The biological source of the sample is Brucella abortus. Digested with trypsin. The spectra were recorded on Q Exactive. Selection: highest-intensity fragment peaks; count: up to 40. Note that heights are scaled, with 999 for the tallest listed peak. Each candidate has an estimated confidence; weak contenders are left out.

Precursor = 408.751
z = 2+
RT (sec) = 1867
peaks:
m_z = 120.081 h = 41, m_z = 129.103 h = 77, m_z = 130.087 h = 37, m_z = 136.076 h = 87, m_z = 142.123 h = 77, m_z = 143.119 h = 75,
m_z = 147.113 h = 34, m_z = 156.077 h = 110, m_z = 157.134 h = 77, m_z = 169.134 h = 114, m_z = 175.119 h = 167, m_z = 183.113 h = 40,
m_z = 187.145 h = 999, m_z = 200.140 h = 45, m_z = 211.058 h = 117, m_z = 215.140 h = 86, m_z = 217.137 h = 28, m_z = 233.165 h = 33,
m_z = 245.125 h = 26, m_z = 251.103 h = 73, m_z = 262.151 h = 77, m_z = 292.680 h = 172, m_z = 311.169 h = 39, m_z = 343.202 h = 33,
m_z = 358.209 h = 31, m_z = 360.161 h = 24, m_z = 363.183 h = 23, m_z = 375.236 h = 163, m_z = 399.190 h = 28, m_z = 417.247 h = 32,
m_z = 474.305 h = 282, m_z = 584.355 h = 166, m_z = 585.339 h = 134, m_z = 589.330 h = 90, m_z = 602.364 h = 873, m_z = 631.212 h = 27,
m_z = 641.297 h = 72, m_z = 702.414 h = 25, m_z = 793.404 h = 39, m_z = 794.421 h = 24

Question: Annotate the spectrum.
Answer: 175.119: y1 +R; 262.151: y2 +S; 375.236: y3 +L; 474.305: y4 +V; 602.364: y5 +Q; 215.140: b2 +TI; 343.202: b3 +Q; 245.125: y2-NH3; 358.209: y3-NH3; 584.355: y5-H2O; 585.339: y5-NH3; 292.680: y5-H2O(2+); 187.145: a2

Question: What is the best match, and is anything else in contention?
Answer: TIQVLSR, 0.99